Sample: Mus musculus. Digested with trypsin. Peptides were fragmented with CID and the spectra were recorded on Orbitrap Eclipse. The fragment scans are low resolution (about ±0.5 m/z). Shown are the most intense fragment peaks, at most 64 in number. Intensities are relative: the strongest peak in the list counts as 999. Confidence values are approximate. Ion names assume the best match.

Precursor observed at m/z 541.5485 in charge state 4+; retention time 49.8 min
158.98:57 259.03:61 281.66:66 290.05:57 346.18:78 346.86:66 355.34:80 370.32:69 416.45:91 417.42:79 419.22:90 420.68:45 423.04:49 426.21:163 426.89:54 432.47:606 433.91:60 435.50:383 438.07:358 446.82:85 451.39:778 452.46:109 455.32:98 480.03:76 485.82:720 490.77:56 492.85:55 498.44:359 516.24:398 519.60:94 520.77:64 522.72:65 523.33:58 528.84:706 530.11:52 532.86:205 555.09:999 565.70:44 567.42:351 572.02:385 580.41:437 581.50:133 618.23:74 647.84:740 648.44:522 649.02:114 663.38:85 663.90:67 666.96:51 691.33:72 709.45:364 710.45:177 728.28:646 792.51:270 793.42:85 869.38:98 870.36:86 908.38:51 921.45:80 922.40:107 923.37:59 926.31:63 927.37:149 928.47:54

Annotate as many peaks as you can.
y1 451.39 | y2 580.41 | y3 709.45 | y3++ 355.34 | y4 869.38 | y4++ 435.50 | b2++ 433.91 | b4++ 555.09 | b5++ 647.84 | b6++ 728.28 | b7++ 792.51 | y3-H2O 691.33 | y4-H2O++ 426.21 | W immonium 158.98 | y1 M+1 452.46 | y2 M+1 581.50 | y3 M+1 710.45

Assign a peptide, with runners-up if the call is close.
(tmtpro)-K(tmtpro)ENQWC(cam)EEK(tmtpro)
Assignment confidence: high

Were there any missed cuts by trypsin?
1, located after K1.

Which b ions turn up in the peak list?
b2, b4, b5, b6 and b7.

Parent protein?
S-phase kinase-associated protein 1 (Skp1, Q9WTX5), residues 155 to 163.